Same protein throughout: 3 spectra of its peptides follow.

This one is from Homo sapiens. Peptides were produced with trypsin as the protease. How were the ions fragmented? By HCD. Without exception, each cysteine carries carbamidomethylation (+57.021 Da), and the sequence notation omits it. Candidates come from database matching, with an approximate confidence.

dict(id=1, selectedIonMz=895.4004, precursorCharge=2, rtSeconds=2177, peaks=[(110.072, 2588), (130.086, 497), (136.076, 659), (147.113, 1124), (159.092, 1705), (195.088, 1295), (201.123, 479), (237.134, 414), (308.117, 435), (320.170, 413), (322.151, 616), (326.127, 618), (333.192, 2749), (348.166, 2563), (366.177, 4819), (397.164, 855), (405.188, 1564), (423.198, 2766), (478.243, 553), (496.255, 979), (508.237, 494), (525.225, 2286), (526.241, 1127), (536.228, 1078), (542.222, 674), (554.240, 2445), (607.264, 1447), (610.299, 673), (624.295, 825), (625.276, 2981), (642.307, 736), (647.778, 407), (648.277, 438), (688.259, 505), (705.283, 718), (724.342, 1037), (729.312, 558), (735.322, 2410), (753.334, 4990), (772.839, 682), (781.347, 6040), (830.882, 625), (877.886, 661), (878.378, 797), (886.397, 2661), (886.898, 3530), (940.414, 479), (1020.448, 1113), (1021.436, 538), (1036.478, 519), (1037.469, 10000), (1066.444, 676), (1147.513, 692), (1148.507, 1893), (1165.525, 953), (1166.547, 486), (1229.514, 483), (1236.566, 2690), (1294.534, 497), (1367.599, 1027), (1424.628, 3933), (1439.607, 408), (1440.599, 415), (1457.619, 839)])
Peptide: EVHGMAQPSQ(deam)NNYWK, fairly high, 95%
What each peak is:
1037.47,y(8)
781.35,y(13)^2
753.33,b(7)
366.18,b(3)
1424.63,y(12)
886.90,precursor-H2O^2 iso1
625.28,b(6)
423.20,b(4)
333.19,y(2)
1236.57,y(10)
886.40,precursor-H2O^2
110.07,imm(H)
348.17,b(3)-H2O
554.24,b(5)
735.32,b(7)-H2O
525.23,b(10)-NH3^2
1148.51,y(9)-NH3
159.09,imm(W)
405.19,b(4)-H2O
607.26,b(6)-H2O
195.09,HG internal
526.24,a(5)
147.11,y(1)
1020.45,y(8)-NH3
536.23,b(5)-H2O
724.34,y(5)
1367.60,y(11)
496.26,y(3)
1165.53,y(9)
397.16,HGMA internal
1457.62,b(13)
705.28,PSQ(deam)NNY internal
1147.51,y(9)-H2O
772.84,y(13)-NH3^2
542.22,PSQ(deam)NN internal
610.30,y(4)
136.08,imm(Y)
830.88,y(14)^2
326.13,HGM internal
729.31,b(13)^2
478.24,y(3)-H2O
130.09,y(1)-NH3
201.12,a(2)
940.41,y(7)
648.28,b(12)^2 iso1
1440.60,b(13)-H2O iso1
237.13,VH internal
1439.61,b(13)-H2O
647.78,b(12)^2

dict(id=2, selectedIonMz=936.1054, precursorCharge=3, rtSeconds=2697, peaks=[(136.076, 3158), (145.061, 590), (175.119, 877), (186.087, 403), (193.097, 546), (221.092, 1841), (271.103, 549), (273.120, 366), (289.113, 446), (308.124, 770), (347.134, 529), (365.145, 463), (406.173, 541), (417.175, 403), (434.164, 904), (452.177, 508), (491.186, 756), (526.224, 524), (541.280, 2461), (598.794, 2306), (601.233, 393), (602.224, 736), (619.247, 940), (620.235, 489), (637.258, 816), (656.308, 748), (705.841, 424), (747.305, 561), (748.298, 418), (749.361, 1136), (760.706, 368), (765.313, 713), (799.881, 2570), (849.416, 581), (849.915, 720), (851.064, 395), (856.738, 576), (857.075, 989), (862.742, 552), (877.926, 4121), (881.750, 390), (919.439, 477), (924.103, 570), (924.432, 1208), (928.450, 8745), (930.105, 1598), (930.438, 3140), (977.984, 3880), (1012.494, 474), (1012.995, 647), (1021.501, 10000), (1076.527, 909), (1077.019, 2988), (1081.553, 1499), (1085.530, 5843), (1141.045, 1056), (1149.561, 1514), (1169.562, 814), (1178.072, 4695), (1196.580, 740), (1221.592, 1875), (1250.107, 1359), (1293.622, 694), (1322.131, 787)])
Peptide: YGSGSGQQSVTGVTSVDDSNSYWRIR, high, 99%
What each peak is:
1021.50,y(18)^2
928.45,y(16)^2
1085.53,y(19)^2
1178.07,y(21)^2
877.93,y(15)^2
977.98,y(17)^2
136.08,imm(Y)
930.44,precursor-NH3^3
1077.02,y(19)-NH3^2
799.88,y(13)^2
541.28,y(8)^2
598.79,y(9)^2
1221.59,y(22)^2
221.09,b(2)
930.11,precursor-H2O^3
1149.56,y(20)^2
1081.55,y(8)
1250.11,y(23)^2
749.36,y(12)^2
1141.05,y(20)-NH3^2
619.25,b(7)-H2O
1076.53,y(19)-H2O^2
434.16,b(5)-H2O
175.12,y(1)
637.26,b(7)
1169.56,y(21)-NH3^2
1322.13,y(25)^2
308.12,b(3)
491.19,b(6)-H2O
656.31,y(10)^2
1196.58,y(9)
849.92,y(14)^2 iso1
765.31,b(8)
1293.62,y(24)^2
1013.00,y(18)-NH3^2
145.06,GS internal
849.42,y(14)^2
747.31,b(8)-H2O
862.74,y(24)^3
271.10,SNS-H2O internal
193.10,a(2)
347.13,b(4)-H2O
452.18,b(5)
620.24,b(7)-NH3
919.44,y(16)-H2O^2
1012.49,y(18)-H2O^2
365.15,b(4)
289.11,SNS internal
705.84,y(11)^2
186.09,GQ internal
881.75,y(25)^3
273.12,SGQ internal

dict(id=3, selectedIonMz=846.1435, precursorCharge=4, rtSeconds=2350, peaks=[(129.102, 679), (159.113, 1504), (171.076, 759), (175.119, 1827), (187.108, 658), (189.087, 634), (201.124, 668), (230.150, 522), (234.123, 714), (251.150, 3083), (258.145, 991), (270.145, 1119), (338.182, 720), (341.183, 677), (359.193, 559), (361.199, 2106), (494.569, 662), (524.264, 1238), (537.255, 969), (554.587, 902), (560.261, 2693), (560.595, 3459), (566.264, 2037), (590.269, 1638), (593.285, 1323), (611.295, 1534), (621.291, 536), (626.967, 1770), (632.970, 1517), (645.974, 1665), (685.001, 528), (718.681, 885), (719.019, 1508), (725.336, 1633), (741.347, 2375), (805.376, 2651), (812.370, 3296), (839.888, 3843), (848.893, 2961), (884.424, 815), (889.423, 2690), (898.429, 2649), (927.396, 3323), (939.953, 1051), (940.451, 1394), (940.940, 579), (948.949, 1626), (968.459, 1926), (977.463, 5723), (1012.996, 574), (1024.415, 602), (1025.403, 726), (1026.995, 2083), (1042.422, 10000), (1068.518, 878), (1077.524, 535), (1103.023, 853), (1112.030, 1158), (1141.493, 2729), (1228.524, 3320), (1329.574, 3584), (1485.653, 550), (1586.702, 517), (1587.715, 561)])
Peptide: LHSHDVRYGSGSGQQSVTGVTSVDDSNSYWR, high, 99%
What each peak is:
1042.42,y(8)
977.46,b(19)^2
839.89,b(16)-H2O^2
1329.57,y(11)
927.40,y(7)
1228.52,y(10)
812.37,y(6)
251.15,b(2)
848.89,b(16)^2
1141.49,y(9)
889.42,b(17)-H2O^2
805.38,b(15)^2
898.43,b(17)^2
741.35,b(14)^2
361.20,y(2)
1027.00,b(20)^2
566.26,b(16)^3
968.46,b(19)-H2O^2
175.12,y(1)
590.27,b(5)
725.34,y(5)
948.95,b(18)^2
611.30,y(4)
632.97,b(18)^3
719.02,b(21)^3 iso1
159.11,SV-CO internal
940.45,b(18)-H2O^2 iso1
593.29,y(4)-H2O
524.26,y(3)
1112.03,b(22)-H2O^2
939.95,b(18)-H2O^2
258.15,VTG internal
537.26,b(15)^3
718.68,b(21)^3
1068.52,b(21)-H2O^2
171.08,TS-H2O internal
1025.40,y(8)-NH3
338.18,b(3)
201.12,VT internal
494.57,b(14)^3
187.11,SV internal
189.09,TS internal
1024.42,y(8)-H2O
1587.72,y(14) iso1
359.19,TGVT internal
1485.65,y(13)
1077.52,b(21)^2
685.00,b(20)^3
1586.70,y(14)

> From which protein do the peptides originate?
Stromal cell-derived factor 2 (SDF2, Q99470).

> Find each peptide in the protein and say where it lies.
LHSHDVRYGSGSGQQSVTGVTSVDDSNSYWR (41-71), YGSGSGQQSVTGVTSVDDSNSYWRIR (48-73), EVHGMAQPSQNNYWK (175-189).

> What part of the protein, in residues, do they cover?
The covered part amounts to 48 of 211 residues (23%).